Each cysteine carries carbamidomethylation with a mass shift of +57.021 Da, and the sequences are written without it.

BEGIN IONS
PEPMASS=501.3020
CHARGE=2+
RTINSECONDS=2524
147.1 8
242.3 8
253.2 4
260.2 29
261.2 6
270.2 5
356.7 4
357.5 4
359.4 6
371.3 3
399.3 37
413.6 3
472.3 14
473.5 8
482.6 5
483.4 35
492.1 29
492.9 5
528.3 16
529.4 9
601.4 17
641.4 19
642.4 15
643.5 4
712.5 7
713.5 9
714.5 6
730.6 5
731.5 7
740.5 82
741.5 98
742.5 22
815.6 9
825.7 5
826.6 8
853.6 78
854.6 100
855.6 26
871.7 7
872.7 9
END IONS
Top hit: VSTIVNQIK [95%]
Modifications: none; Molecular formula: C44H80N12O14; Precursor mass error: -2.2 ppm; Explained intensity: 15%; Backbone bonds with an ion: 3 of 8; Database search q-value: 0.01; From protein: Uncharacterized protein YmcA (ymcA, O31779); Residues: 42-50; Protein's organism: Bacillus subtilis; Observed mass: 1000.589 Da
Peak identities: 399.3 is y7-H2O 2+, 260.2 is y2 or a3, 601.4 is y5, 815.6 is y7, 242.3 is y2-H2O, 147.1 is y1, 270.2 is b3-H2O, 371.3 is y3-NH3

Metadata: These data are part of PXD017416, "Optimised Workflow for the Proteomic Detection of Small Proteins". The sample was prepared from Bacillus subtilis subsp. subtilis str. 168. Proteins were digested with trypsin. Fragmentation = CID. Fragment masses are of low resolution, good to about 0.5 m/z.